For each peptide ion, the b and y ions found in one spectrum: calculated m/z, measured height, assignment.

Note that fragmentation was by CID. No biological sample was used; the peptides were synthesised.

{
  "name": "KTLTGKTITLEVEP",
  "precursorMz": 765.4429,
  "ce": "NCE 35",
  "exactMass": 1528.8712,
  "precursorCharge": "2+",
  "ions": {"593.856": [2, "b11++"],"629.398": [2, "b6"],"643.390": [7, "b12++"],"650.872": [3, "y12++"],"707.911": [100, "b13++"],"843.530": [1, "b8"],"944.578": [1, "b9"],"1057.662": [2, "b10"],"1186.704": [2, "b11"],"1285.773": [3, "b12"],"1414.815": [1, "b13"]}
}

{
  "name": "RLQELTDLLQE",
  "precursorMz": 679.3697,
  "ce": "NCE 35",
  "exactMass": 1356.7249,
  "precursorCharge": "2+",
  "ions": {"270.192": [2, "b2"],"276.119": [22, "y2"],"371.216": [2, "b6++"],"389.203": [14, "y3"],"398.251": [6, "b3"],"428.730": [7, "b7++"],"485.272": [23, "b8++"],"502.287": [10, "y4"],"527.294": [8, "b4"],"541.814": [100, "b9++"],"605.843": [94, "b10++"],"617.314": [11, "y5"],"640.378": [22, "b5"],"718.362": [9, "y6"],"741.425": [20, "b6"],"831.446": [3, "y7"],"856.452": [23, "b7"],"960.488": [3, "y8"],"969.536": [48, "b8"],"1082.620": [77, "b9"],"1210.679": [8, "b10"]}
}

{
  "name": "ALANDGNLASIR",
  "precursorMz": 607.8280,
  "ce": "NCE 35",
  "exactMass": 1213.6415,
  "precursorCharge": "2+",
  "ions": {"175.119": [3, "y1"],"185.128": [7, "b2"],"256.166": [8, "b3"],"288.203": [12, "y2"],"337.203": [2, "y6++"],"370.208": [7, "b4"],"375.235": [65, "y3"],"423.227": [3, "y8++"],"446.272": [60, "y4"],"480.249": [13, "y9++"],"485.235": [28, "b5"],"515.767": [100, "y10++"],"542.257": [8, "b6"],"559.356": [25, "y5"],"572.309": [45, "y11++"],"656.300": [7, "b7"],"673.399": [12, "y6"],"730.421": [53, "y7"],"769.384": [13, "b8"],"840.421": [15, "b9"],"845.448": [32, "y8"],"927.453": [10, "b10"],"959.490": [43, "y9"],"1030.528": [37, "y10"],"1040.537": [7, "b11"]}
}

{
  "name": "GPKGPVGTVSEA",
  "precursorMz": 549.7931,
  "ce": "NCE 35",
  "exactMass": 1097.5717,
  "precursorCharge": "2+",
  "ions": {"219.098": [7, "y2"],"283.176": [14, "b3"],"306.130": [38, "y3"],"340.198": [4, "b4"],"347.698": [1, "b8++"],"397.232": [5, "b9++"],"405.198": [15, "y4"],"437.251": [2, "b5"],"440.748": [8, "b10++"],"472.756": [1, "y10++"],"505.269": [67, "b11++"],"506.246": [27, "y5"],"536.319": [73, "b6"],"563.267": [17, "y6"],"593.341": [8, "b7"],"662.336": [2, "y7"],"694.388": [35, "b8"],"759.388": [5, "y8"],"793.457": [100, "b9"],"816.410": [26, "y9"],"880.489": [32, "b10"],"944.505": [4, "y10"]}
}

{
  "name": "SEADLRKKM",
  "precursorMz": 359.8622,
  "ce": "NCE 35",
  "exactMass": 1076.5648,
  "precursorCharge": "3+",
  "ions": {"217.082": [20, "b2"],"288.119": [2, "b3"],"338.220": [95, "y5++"],"395.734": [2, "y6++"],"400.717": [1, "b7++"],"403.146": [14, "b4"],"431.252": [100, "y7++"],"464.764": [7, "b8++"],"495.774": [9, "y8++"]}
}

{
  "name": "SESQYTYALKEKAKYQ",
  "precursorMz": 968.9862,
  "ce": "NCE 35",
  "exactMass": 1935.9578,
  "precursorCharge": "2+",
  "ions": {"310.140": [8, "y2"],"432.173": [3, "b4"],"438.235": [11, "y3"],"509.272": [14, "y4"],"595.236": [5, "b5"],"621.348": [1, "y10++"],"637.367": [18, "y5"],"671.872": [3, "y11++"],"696.284": [7, "b6"],"714.854": [5, "b12++"],"750.372": [19, "b13++"],"753.404": [9, "y12++"],"766.409": [20, "y6"],"814.420": [73, "b14++"],"817.433": [5, "y13++"],"859.347": [5, "b7"],"860.949": [65, "y14++"],"894.504": [43, "y7"],"895.952": [100, "b15++"],"925.470": [1, "y15++"],"930.384": [9, "b8"],"1007.588": [26, "y8"],"1043.468": [11, "b9"],"1078.625": [32, "y9"],"1171.563": [3, "b10"],"1241.689": [27, "y10"],"1300.606": [23, "b11"],"1342.737": [28, "y11"],"1428.701": [20, "b12"],"1499.738": [16, "b13"],"1505.800": [9, "y12"],"1627.833": [16, "b14"],"1790.896": [1, "b15"]}
}

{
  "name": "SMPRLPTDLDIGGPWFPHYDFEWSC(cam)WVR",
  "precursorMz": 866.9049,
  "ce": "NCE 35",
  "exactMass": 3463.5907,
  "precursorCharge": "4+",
  "ions": {"447.208": [1, "y6++"],"460.267": [1, "y3"],"506.268": [2, "b9++"],"511.729": [3, "y7++"],"563.782": [8, "b10++"],"585.318": [2, "b5"],"610.268": [2, "y13+++"],"620.297": [19, "y4"],"648.834": [9, "b12++"],"677.345": [9, "b13++"],"704.646": [23, "y15+++"],"707.329": [4, "y5"],"724.309": [10, "y10++"],"742.660": [3, "y17+++"],"780.355": [8, "y18+++"],"783.418": [1, "b7"],"792.838": [2, "y11++"],"818.911": [3, "b15++"],"841.364": [7, "y12++"],"856.392": [1, "y20+++"],"858.070": [1, "b22+++"],"892.445": [2, "b16++"],"893.409": [5, "y6"],"894.734": [2, "y21+++"],"898.445": [3, "b8"],"914.899": [2, "y13++"],"920.097": [2, "b23+++"],"960.767": [2, "y23+++"],"998.462": [1, "y24+++"],"1007.938": [2, "y14++"],"1009.501": [3, "b18++"],"1011.529": [3, "b9"],"1022.451": [2, "y7"],"1056.465": [32, "y15++"],"1064.477": [1, "b26+++"],"1082.847": [23, "y26+++"],"1084.975": [36, "y16++"],"1097.500": [2, "b27+++"],"1113.486": [100, "y17++"],"1126.556": [12, "b10"],"1170.028": [12, "y18++"],"1227.542": [8, "y19++"],"1284.547": [1, "y9"],"1286.602": [2, "b22++"],"1296.662": [3, "b12"],"1353.683": [3, "b13"]}
}

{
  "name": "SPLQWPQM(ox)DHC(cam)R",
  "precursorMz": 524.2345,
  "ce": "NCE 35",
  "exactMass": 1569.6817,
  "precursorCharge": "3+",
  "ions": {"175.119": [1, "y1"],"185.092": [7, "b2"],"236.608": [6, "y3++"],"298.176": [14, "b3"],"335.150": [5, "y2"],"367.639": [3, "y5++"],"426.235": [25, "b4"],"431.668": [4, "y6++"],"472.209": [10, "y3"],"480.195": [91, "y7++"],"573.234": [100, "y8++"],"587.235": [7, "y4"],"612.314": [17, "b5"],"618.777": [1, "b10++"],"637.264": [47, "y9++"],"693.806": [78, "y10++"],"698.792": [2, "b11++"],"709.367": [9, "b6"],"734.271": [7, "y5"],"742.332": [5, "y11++"],"837.425": [2, "b7"],"959.382": [8, "y7"],"1099.488": [1, "b9"]}
}

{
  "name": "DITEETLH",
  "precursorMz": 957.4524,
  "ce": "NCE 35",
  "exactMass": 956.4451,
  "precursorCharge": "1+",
  "ions": {"269.161": [2, "y2"],"330.166": [2, "b3"],"370.208": [26, "y3"],"459.209": [11, "b4"],"499.251": [23, "y4"],"588.251": [26, "b5"],"628.294": [19, "y5"],"689.299": [100, "b6"],"729.341": [43, "y6"],"802.383": [64, "b7"],"842.425": [83, "y7"]}
}

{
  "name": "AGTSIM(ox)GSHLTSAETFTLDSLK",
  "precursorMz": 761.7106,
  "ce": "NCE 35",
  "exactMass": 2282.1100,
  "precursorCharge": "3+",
  "ions": {"347.229": [13, "y3"],"412.232": [9, "y7++"],"462.256": [35, "y4"],"462.755": [13, "y8++"],"486.234": [13, "b10++"],"527.277": [26, "y9++"],"536.758": [17, "b11++"],"562.795": [13, "y10++"],"575.340": [43, "y5"],"577.265": [9, "b6"],"580.274": [13, "b12++"],"615.793": [26, "b13++"],"656.835": [22, "y12++"],"676.388": [83, "y6"],"680.314": [100, "b14++"],"713.377": [22, "y13++"],"721.319": [57, "b8"],"730.838": [83, "b15++"],"781.907": [13, "y14++"],"804.372": [22, "b16++"],"823.456": [78, "y7"],"825.423": [9, "y15++"],"853.933": [35, "y16++"],"854.896": [65, "b17++"],"858.377": [9, "b9"],"911.438": [22, "b18++"],"924.504": [78, "y8"],"927.451": [39, "y17++"],"968.951": [26, "b19++"],"971.461": [13, "b10"],"983.993": [26, "y18++"],"1012.467": [13, "b20++"],"1027.509": [35, "y19++"],"1053.546": [43, "y9"],"1069.010": [22, "b21++"],"1072.509": [9, "b11"],"1078.033": [13, "y20++"],"1106.544": [13, "y21++"],"1124.583": [13, "y10"],"1159.541": [9, "b12"],"1211.615": [26, "y11"],"1230.578": [9, "b13"],"1312.663": [9, "y12"],"1359.621": [9, "b14"]}
}

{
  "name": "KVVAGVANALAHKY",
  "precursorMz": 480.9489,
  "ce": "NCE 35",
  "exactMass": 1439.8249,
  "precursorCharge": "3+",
  "ions": {"182.081": [11, "y1"],"199.642": [2, "b4++"],"224.121": [2, "y3++"],"228.171": [5, "b2"],"259.640": [3, "y4++"],"277.687": [1, "b6++"],"310.176": [24, "y2"],"313.205": [3, "b7++"],"316.182": [11, "y5++"],"327.239": [7, "b3"],"351.700": [8, "y6++"],"370.227": [7, "b8++"],"398.276": [9, "b4"],"405.745": [21, "b9++"],"408.722": [13, "y7++"],"444.240": [15, "y8++"],"447.235": [22, "y3"],"455.298": [7, "b5"],"462.287": [8, "b10++"],"493.775": [3, "y9++"],"497.806": [1, "b11++"],"518.272": [46, "y4"],"522.285": [18, "y10++"],"554.366": [23, "b6"],"557.804": [37, "y11++"],"566.335": [32, "b12++"],"607.338": [100, "y12++"],"625.403": [12, "b7"],"630.383": [54, "b13++"],"631.356": [47, "y5"],"656.872": [92, "y13++"],"702.393": [13, "y6"],"739.446": [10, "b8"],"810.483": [16, "b9"],"816.436": [10, "y7"],"887.473": [10, "y8"],"923.567": [2, "b10"],"994.604": [2, "b11"],"1043.563": [1, "y10"],"1114.600": [2, "y11"]}
}

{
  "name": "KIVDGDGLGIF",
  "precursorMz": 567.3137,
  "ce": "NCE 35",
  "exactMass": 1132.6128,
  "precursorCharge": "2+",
  "ions": {"166.086": [12, "y1"],"279.170": [4, "y2"],"336.192": [5, "y3"],"341.255": [11, "b3"],"428.232": [6, "b9++"],"449.276": [1, "y4"],"456.282": [6, "b4"],"484.774": [79, "b10++"],"506.297": [6, "y5"],"513.303": [1, "b5"],"628.330": [11, "b6"],"678.346": [5, "y7"],"685.352": [2, "b7"],"793.373": [13, "y8"],"798.436": [18, "b8"],"855.457": [31, "b9"],"892.441": [3, "y9"],"968.541": [100, "b10"]}
}

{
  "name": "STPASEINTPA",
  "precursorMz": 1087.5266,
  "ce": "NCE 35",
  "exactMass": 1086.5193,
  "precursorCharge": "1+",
  "ions": {"515.282": [1, "y5"],"573.251": [3, "b6"],"644.325": [1, "y6"],"686.336": [9, "b7"],"731.357": [2, "y7"],"800.378": [10, "b8"],"899.447": [39, "y9"],"901.426": [100, "b9"],"998.479": [2, "b10"]}
}

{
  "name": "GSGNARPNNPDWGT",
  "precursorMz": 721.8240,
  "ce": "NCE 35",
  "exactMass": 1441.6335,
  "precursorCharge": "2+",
  "ions": {"363.166": [4, "y3"],"483.231": [1, "b10++"],"528.747": [2, "y9++"],"540.745": [11, "b11++"],"543.263": [22, "b6"],"575.246": [32, "y5"],"621.286": [2, "y11++"],"633.784": [100, "b12++"],"640.316": [5, "b7"],"649.797": [4, "y12++"],"662.295": [58, "b13++"],"689.289": [6, "y6"],"693.313": [3, "y13++"],"754.359": [5, "b8"],"868.402": [44, "b9"],"900.385": [19, "y8"],"965.455": [1, "b10"],"1056.486": [4, "y9"],"1080.482": [22, "b11"],"1127.523": [2, "y10"],"1266.561": [2, "b12"]}
}